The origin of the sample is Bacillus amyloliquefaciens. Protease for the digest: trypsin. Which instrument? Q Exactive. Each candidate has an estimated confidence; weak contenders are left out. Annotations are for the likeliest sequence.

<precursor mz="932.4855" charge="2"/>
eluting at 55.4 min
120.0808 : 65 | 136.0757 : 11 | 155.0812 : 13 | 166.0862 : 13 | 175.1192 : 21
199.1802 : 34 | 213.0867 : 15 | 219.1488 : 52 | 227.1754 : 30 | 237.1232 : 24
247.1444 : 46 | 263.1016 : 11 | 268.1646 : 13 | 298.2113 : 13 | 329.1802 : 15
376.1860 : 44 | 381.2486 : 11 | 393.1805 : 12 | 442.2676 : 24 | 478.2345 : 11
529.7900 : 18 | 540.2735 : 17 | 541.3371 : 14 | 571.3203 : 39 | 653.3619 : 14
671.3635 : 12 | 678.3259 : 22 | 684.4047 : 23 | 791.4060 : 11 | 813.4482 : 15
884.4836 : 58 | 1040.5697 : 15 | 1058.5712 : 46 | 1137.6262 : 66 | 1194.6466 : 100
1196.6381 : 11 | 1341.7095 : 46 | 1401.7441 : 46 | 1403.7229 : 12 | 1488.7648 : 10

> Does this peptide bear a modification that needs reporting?
No, nothing to report.

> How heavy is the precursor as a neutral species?
The expression (m/z − 1.00728) × 2 evaluates to 1862.956 Da.

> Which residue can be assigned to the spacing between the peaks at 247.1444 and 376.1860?
The residue matching the gap of 129.0416 is glutamate (E), residue mass 129.0426.

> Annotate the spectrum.
| m/z | ion |
|---|---|
| 1194.6466 | y12 |
| 1137.6262 | y11 |
| 120.0808 | imm F |
| 884.4836 | y8 |
| 219.1488 | a2 |
| 247.1444 | b2 |
| 1341.7095 | y13 |
| 376.1860 | b3 |
| 571.3203 | y5 |
| 684.4047 | y6 |
| 175.1192 | y1 |
| 813.4482 | y7 |
| 1040.5697 | y10 |
| 155.0812 | int GP |
| 671.3635 | y13(2+) |

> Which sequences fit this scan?
FVEFFGPGVAELPLADR, 0.99

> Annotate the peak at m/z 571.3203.
At m/z 571.3203 the ion is y5, which denotes the last 5 residues (PLADR), charge 1+.

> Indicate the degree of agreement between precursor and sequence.
Referenced to the computed m/z of 932.4856, the error is -0.1 ppm.

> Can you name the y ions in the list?
y1, y5, y6, y7, y8, y10, y11, y12 and y13.